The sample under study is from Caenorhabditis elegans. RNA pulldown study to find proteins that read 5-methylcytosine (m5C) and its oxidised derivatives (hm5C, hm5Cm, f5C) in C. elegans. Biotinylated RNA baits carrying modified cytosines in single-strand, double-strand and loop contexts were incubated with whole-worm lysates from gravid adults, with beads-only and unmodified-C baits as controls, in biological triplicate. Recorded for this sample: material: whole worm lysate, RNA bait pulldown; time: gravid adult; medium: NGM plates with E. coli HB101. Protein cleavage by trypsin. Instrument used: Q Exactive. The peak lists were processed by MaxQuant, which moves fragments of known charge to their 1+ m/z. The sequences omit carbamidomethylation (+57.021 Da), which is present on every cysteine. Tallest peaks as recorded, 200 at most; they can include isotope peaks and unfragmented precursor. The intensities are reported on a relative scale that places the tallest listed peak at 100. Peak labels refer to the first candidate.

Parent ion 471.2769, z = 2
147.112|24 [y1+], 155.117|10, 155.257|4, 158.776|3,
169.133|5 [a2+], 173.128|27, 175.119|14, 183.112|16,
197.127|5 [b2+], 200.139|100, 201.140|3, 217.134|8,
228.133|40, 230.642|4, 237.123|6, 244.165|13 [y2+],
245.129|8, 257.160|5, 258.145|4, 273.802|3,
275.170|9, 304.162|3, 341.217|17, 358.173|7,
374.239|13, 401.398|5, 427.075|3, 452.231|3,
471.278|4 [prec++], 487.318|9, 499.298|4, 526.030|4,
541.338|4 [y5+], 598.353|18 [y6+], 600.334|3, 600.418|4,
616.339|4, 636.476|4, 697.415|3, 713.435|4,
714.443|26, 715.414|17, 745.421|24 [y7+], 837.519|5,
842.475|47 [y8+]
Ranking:
  VPFGPVTPK: 99%
Modifications: none
Formula: C46H72N10O11
Calculated monoisotopic mass: 940.5382 Da
Precursor error: +1.1 ppm
Intensity explained: 26%
Bond coverage: 6 of 8
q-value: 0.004
From protein: Midasin (CELE_F55F10.1, L8E6W9)
Location: 1340-1348
Protein's organism: Caenorhabditis elegans
Measured neutral mass: 940.539 Da